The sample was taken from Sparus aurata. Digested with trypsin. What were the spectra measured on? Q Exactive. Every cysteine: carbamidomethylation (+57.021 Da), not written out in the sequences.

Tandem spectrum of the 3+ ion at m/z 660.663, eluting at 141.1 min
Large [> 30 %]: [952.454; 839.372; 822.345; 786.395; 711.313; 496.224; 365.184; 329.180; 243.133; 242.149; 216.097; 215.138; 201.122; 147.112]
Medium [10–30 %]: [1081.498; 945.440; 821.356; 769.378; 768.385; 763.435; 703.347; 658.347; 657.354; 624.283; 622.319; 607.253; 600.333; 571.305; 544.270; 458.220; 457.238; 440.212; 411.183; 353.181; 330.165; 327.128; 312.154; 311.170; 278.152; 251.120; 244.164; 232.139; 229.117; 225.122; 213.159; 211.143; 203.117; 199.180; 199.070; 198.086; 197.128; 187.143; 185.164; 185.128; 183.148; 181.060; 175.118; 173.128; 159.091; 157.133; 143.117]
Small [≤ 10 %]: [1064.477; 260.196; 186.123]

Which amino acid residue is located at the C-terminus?
Lysine, K.

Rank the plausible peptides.
  SQLQSLEIELQSQMSMK: 99%

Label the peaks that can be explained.
| m/z | ion |
|---|---|
| 147.11 | y1 |
| 173.13 | internal SL-CO |
| 198.09 | b2-H2O |
| 199.07 | b2-NH3 |
| 201.12 | internal SL |
| 215.14 | internal LE-CO |
| 216.10 | b2 |
| 225.12 | internal LE-H2O |
| 242.15 | internal QL |
| 243.13 | internal LE |
| 278.15 | y2 |
| 311.17 | b3-H2O |
| 312.15 | b3-NH3 |
| 329.18 | b3 |
| 330.17 | internal SLE |
| 365.18 | y3 |
| 411.18 | y7-H2O(2+) |
| 440.21 | b4-NH3 |
| 457.24 | b4 |
| 458.22 | internal QSLE |
| 496.22 | y4 |
| 544.27 | b5 |
| 607.25 | y5-NH3 |
| 624.28 | y5 |
| 657.35 | b6 |
| 711.31 | y6 |
| 768.39 | b7-H2O |
| 786.40 | b7 |
| 821.36 | y7-H2O |
| 822.35 | y7-NH3 |
| 839.37 | y7 |
| 952.45 | y8 |
| 1064.48 | y9-NH3 |
| 1081.50 | y9 |

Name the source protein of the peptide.
Keratin, type I cytoskeletal 13-like (LOC115576003, A0A671WE89), residues 322 to 338.

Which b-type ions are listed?
b2, b3, b4, b5, b6 and b7.

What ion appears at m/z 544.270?
For m/z 544.270, the assignment is b5: the first 5 residues (SQLQS), charge 1+.